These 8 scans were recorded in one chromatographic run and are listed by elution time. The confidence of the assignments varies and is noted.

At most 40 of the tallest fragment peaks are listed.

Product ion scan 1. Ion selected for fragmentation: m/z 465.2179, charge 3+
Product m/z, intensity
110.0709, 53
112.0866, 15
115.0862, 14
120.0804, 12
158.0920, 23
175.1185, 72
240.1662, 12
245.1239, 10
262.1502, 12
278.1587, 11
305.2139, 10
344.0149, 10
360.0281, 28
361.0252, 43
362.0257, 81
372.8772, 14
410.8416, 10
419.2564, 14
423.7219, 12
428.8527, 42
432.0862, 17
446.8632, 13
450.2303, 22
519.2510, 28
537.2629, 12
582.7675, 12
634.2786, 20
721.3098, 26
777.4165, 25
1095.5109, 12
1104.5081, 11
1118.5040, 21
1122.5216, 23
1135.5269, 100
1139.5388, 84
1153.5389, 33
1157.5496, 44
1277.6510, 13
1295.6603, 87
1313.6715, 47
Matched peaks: y1 175.1185, y5-H3PO4 519.2510, y7-H3PO4 721.3098, b4 777.4165, y1-NH3 158.0920, y4 450.2303, y6-H3PO4 634.2786, imm. R-NH3 112.0866, b1 419.2564, b5-H3PO4^2 423.7219, y2 262.1502, y2-NH3 245.1239, intact tag 305.2139
Peptide call: [+304.2071]-NRSDS[+79.9663]STSR (0.98)
Modified residues: a TMTpro tag on the N-terminus and phosphorylation on S5
Molecular formula: C44[13C]7H90N17[15N]2O24P
Backbone bonds with an ion: 5 of 8
Taxon: Mus musculus
Measured neutral mass: 1392.632 Da

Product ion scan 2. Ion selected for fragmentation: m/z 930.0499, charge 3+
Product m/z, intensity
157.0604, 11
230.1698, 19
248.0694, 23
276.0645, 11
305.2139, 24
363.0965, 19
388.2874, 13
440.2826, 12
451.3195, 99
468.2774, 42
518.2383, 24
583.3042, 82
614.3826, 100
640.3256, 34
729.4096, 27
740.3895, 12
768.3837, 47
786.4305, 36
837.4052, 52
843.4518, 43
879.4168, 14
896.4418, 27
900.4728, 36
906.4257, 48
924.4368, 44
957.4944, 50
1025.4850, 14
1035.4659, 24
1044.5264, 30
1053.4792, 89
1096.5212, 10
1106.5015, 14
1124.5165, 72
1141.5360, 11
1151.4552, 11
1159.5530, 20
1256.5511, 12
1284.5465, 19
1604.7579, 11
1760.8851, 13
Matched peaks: y2 614.3826, y1 451.3195, b7-H3PO4 1053.4792, b2 583.3042, b8-H3PO4 1124.5165, b5-H3PO4 837.4052, y7 957.4944, b4 768.3837, b6-H3PO4 924.4368, y5 843.4518, b1 468.2774, y4 786.4305, y6 900.4728, b3 640.3256, y8 1044.5264, y3 729.4096, intact tag 305.2139, internal-C[+57.0215]S 248.0694, y9 1159.5530, internal-SC[+57.0215]D 363.0965, b9-H3PO4 1284.5465, a1 440.2826, a4 740.3895, y9-H2O 1141.5360, internal-C[+57.0215]D 276.0645, b7 1151.4552
Peptide call: [+304.2071]-YDGQS[+79.9663]SEAC[+57.0215]SC[+57.0215]DSGGGGDYK[+304.2071] (0.75); alternatively [+304.2071]-YDGQSS[+79.9663]EAC[+57.0215]SC[+57.0215]DSGGGGDYK[+304.2071] (0.25)
Taxon: Mus musculus
Measured neutral mass: 2787.128 Da

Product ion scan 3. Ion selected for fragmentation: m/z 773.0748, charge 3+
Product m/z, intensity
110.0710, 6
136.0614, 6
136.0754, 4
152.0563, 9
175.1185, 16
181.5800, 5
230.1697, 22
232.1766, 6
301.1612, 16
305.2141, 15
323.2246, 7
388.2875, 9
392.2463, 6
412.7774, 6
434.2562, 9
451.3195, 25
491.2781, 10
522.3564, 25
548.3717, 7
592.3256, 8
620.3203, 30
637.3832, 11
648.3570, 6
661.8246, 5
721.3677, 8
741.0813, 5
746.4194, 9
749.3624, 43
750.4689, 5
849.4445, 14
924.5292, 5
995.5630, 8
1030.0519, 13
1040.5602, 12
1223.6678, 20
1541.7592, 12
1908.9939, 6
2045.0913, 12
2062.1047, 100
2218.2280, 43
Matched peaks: y2 522.3564, y1 451.3195, intact tag 305.2141, b11-H3PO4^2 849.4445, y3 637.3832, y7 995.5630, b7-H3PO4^2 648.3570, b1 392.2463, b2^2 412.7774, y6 924.5292, b6^2 661.8246, y4 750.4689
Peptide call: [+304.2071]-SK[+304.2071]SES[+79.9663]DASSLDAK[+304.2071] (0.55); alternatively [+304.2071]-SK[+304.2071]S[+79.9663]ESDASSLDAK[+304.2071] (0.45)
Taxon: Mus musculus
Measured neutral mass: 2316.203 Da

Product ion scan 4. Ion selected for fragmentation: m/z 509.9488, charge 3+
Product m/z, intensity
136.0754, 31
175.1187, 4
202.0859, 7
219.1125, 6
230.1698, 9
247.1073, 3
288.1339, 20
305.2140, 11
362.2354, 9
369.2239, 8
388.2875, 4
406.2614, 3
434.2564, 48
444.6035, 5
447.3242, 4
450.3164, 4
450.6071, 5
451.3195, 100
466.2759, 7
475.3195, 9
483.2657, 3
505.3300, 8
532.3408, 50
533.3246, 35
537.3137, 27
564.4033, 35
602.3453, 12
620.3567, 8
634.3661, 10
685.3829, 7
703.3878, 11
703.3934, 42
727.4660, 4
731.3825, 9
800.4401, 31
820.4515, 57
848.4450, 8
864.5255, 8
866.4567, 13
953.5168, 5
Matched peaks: y1 451.3195, b1 434.2564, b4-H3PO4 703.3934, y2 564.4033, b2 533.3246, imm. Y 136.0754, b5-H3PO4 866.4567, b3-H2O 602.3453, intact tag 305.2140, a2 505.3300, b3 620.3567, y3 727.4660, a1 406.2614
Peptide call: [+304.2071]-EVST[+79.9663]YIK[+304.2071] (0.85); alternatively [+304.2071]-EVS[+79.9663]TYIK[+304.2071] (0.10)
Modified residues: a TMTpro tag on the N-terminus, phosphorylation on T4 and a TMTpro tag on K7
Molecular formula: C54[13C]14H113N10[15N]4O22P
Backbone bonds with an ion: 6 of 6
Taxon: Mus musculus
Measured neutral mass: 1526.825 Da

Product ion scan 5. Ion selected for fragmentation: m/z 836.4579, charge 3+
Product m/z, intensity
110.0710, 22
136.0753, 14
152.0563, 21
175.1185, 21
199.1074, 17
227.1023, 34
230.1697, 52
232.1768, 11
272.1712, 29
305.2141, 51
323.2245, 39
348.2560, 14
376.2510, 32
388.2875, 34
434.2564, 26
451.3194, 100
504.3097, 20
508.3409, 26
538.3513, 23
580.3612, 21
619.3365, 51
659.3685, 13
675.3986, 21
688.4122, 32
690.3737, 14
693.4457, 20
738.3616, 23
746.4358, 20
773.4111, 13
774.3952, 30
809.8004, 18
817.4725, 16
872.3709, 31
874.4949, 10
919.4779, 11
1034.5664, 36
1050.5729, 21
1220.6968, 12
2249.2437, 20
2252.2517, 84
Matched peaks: y1 451.3194, intact tag 305.2141, y6 1034.5664, b8-H3PO4^2 688.4122, b1 434.2564, b3 675.3986, y2 580.3612, y3 693.4457, b4 746.4358, b5 817.4725, b6 874.4949
Peptide call: [+304.2071]-ELQAAGK[+304.2071]S[+79.9663]PEDLEK[+304.2071] (0.99)
Modified residues: a TMTpro tag on the N-terminus, a TMTpro tag on K7, phosphorylation on S8 and a TMTpro tag on K14
Molecular formula: C88[13C]21H183N20[15N]6O37P
Backbone bonds with an ion: 9 of 13
Measured neutral mass: 2506.352 Da

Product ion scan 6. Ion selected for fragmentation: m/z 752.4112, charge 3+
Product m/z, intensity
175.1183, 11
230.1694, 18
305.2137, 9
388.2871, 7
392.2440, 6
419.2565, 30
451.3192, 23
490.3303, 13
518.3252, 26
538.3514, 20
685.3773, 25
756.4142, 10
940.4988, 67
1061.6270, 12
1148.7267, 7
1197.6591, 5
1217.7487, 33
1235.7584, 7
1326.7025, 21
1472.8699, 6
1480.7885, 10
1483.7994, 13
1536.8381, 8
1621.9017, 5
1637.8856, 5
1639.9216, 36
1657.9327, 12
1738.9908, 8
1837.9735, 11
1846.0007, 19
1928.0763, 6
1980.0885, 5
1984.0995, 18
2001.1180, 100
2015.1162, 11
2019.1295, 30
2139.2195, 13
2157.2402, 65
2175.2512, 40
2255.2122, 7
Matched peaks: y8 940.4988, y12-H3PO4 1639.9216, b6-H3PO4 1217.7487, b1 419.2565, b2 518.3252, y5 685.3773, a2 490.3303, y1 175.1183, y6 756.4142, intact tag 305.2137, y13-H3PO4 1738.9908, b5 1148.7267, parent 2255.2122, b9-H3PO4 1472.8699
Peptide call: [+304.2071]-NVPTK[+304.2071]S[+79.9663]PSAPINWR (0.95)
Modified residues: a TMTpro tag on the N-terminus, a TMTpro tag on K5 and phosphorylation on S6
Molecular formula: C86[13C]14H162N23[15N]4O29P
Backbone bonds with an ion: 7 of 13
Taxon: Mus musculus
Measured neutral mass: 2254.212 Da

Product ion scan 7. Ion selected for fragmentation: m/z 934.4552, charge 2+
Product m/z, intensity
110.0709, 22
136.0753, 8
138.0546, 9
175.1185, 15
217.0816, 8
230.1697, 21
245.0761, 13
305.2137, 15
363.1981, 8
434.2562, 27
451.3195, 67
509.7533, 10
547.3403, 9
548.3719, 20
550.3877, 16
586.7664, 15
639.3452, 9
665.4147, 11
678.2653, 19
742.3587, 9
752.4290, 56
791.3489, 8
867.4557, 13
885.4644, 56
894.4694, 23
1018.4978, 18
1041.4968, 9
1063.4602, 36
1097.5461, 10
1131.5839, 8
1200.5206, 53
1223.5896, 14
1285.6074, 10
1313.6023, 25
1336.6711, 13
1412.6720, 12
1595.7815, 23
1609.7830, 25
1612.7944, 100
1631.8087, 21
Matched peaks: parent-H3PO4^2 885.4644, y6 752.4290, b1 434.2562, b7-H3PO4 1018.4978, intact tag 305.2137, y1 175.1185, y11-H3PO4 1223.5896, y7 867.4557, y12-H3PO4 1336.6711, y9 1097.5461, y5 639.3452, b2 547.3403, y3 363.1981, imm. Y 136.0753, b8-H3PO4 1131.5839
Peptide call: [+304.2071]-ELGS[+79.9663]TEDIYITSR (0.98)
Modified residues: a TMTpro tag on the N-terminus and phosphorylation on S4
Molecular formula: C71[13C]7H128N17[15N]2O31P
Backbone bonds with an ion: 8 of 12
Taxon: Mus musculus
Measured neutral mass: 1866.896 Da

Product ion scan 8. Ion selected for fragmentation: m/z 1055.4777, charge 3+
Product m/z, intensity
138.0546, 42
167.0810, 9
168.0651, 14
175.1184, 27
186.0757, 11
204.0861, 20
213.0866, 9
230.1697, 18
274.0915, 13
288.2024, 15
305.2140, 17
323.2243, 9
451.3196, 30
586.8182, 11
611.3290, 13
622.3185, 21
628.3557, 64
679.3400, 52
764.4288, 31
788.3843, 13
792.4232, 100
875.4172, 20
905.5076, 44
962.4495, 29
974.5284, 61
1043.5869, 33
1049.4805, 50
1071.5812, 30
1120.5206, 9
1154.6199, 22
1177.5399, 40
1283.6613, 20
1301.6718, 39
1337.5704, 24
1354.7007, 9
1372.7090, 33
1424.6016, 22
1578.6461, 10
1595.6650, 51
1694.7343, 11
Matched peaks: b5 792.4232, y5 628.3557, b7-H3PO4 974.5284, b4 679.3400, y15 1595.6650, y9 1049.4805, b6 905.5076, y11 1177.5399, b10-H3PO4 1301.6718, b11-H3PO4 1372.7090, a5 764.4288, b8-H3PO4 1071.5812, y8 962.4495, y1 175.1184, y12 1337.5704, y13 1424.6016, b3 622.3185, y7 875.4172, intact tag 305.2140, y2 288.2024, y6 788.3843, y5-NH3 611.3290, y16 1694.7343, y15-NH3 1578.6461, y10 1120.5206
Peptide call: [+304.2071]-GMEGLIS[+79.9663]PTEAVGNSC[+57.0215]GASSSC[+57.0215]PGWLR (0.98)
Modified residues: a TMTpro tag on the N-terminus, phosphorylation on S7, carbamidomethylation on C16 and carbamidomethylation on C22
Molecular formula: C122[13C]7H208N35[15N]2O47PS3
Backbone bonds with an ion: 17 of 26
Taxon: Mus musculus
Measured neutral mass: 3163.411 Da

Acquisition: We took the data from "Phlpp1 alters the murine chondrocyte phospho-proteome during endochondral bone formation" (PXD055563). Sample species: Mus musculus. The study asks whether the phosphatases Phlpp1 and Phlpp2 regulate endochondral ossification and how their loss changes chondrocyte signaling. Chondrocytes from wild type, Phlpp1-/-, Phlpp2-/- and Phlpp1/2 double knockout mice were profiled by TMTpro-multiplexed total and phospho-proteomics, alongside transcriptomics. Recorded for this sample: material: chondrocytes; extract: phosphopeptide enriched (Fe-NTA); fraction: 08. The peptides result from digestion with trypsin. The mass spectrometer was Orbitrap Fusion Lumos.